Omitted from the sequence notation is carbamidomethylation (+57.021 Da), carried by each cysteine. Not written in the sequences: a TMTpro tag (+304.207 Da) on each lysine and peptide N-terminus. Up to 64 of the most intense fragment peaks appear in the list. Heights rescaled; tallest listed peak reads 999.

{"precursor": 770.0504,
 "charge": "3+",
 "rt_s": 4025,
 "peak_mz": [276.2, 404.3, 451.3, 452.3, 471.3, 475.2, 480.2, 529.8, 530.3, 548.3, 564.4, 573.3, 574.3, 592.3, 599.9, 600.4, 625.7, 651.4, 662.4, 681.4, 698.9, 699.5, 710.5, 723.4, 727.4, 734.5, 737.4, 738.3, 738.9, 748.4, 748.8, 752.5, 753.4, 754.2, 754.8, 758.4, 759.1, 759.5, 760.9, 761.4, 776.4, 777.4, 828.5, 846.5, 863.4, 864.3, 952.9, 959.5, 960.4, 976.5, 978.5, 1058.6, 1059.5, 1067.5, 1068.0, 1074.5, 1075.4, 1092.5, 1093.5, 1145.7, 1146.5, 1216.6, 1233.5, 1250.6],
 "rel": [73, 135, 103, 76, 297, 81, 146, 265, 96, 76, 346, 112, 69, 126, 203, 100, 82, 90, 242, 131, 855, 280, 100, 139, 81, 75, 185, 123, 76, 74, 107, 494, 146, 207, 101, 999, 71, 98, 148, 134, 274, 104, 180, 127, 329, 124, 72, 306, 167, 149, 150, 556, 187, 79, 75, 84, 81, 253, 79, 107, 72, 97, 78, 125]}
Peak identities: 276.2 -> y2, 404.3 -> y3, 592.3 -> y5, 776.4 -> y7, 863.4 -> y8, 978.5 -> y9, 1092.5 -> y10, 1250.6 -> y12, 625.7 -> y12(2+), 662.4 -> b3, 846.5 -> b5, 959.5 -> b6, 1058.6 -> b7, 1145.7 -> b8, 1216.6 -> b9, 952.9 -> b16(2+), 1067.5 -> b18(2+), 1074.5 -> y10-H2O, 1233.5 -> y12-NH3, 828.5 -> b5-H2O, 599.9 -> b9-H2O(2+), 758.4 -> y7-H2O or b12-H2O(2+), 777.4 -> y7 iso1, 864.3 -> y8 iso1, 960.4 -> b6 iso1, 1059.5 -> b7 iso1, 1093.5 -> y10 iso1
Best hit: ELDPSLVSANDSPSGMQTR [99%]
PTMs: only the fixed ones
Share of listed intensity explained: 48%
Bond coverage: 13 of 18
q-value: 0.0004
Protein: Telomere-associated protein RIF1 (RIF1, Q5UIP0)
Measured neutral mass: 2307.129 Da

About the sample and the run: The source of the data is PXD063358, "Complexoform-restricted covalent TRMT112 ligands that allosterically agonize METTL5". The origin of the sample is Homo sapiens. Recorded for this sample: strain: Ramos; material: cells; extract: streptavidin enrichment of probe-labelled proteins (protein-directed ABPP); method: TMT multiplex, MS3, Orbitrap; multiplexed conditions: DMSO or competitors FWG-1A, FWG-1B, FWG-2A, FWG-2B (50 µM, 3 h) followed by alkyne probes FWG-3A, FWG-3B, FWG-4A, FWG-4B (10 µM, 1 h); fraction: 05. Peptides were generated by digestion with trypsin. The method of fragmentation was CID. Expect fragment mass errors of up to 0.5 m/z.